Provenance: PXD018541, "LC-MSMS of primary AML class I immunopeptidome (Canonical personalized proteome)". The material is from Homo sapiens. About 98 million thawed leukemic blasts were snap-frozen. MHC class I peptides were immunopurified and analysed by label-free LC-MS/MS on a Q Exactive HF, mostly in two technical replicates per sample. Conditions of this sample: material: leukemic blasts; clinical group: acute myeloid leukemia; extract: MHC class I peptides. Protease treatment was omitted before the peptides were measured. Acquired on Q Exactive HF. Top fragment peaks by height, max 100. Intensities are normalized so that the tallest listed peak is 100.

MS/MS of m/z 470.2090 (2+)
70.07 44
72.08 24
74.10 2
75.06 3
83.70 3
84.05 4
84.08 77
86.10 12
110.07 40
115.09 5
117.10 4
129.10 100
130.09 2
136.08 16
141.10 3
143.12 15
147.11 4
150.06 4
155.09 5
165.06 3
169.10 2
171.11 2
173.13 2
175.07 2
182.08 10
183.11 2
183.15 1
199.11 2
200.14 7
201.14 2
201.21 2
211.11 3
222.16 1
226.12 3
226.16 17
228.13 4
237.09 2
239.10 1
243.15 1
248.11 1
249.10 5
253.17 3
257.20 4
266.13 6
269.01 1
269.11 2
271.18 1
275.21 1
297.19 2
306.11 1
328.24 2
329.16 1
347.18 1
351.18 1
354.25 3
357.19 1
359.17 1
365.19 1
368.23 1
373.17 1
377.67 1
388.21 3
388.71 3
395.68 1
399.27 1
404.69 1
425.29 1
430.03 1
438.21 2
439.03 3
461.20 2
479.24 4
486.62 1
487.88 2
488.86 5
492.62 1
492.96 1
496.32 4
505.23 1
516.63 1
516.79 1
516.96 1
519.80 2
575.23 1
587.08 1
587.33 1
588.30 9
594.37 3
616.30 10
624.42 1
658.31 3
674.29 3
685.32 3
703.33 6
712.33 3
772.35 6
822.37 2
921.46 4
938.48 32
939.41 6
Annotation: y1 (150.06), y2 (237.09), y6 (575.23), y7 (674.29), b2 (266.13), b3 (365.19), b5 (479.24), b6 (616.30), b7 (703.33), b8^2 (395.68), y3-18 (306.11), b2-18 (248.11), b2-17 (249.10), b3-18 (347.18), b7-18 (685.32), b8-18 (772.35), a6 (588.30), precursor-18^2 (461.20), precursor (939.41), Imm-V (72.08), Imm-Q-17 (84.05), Imm-H (110.07)
Proposed sequence: HQVGGHSSM [very high, 99%]
Modified residues: none | Bonds covered: 6 of 8 | Neutral mass: 938.403 Da | Order not fixed by the main ion series: H1-Q2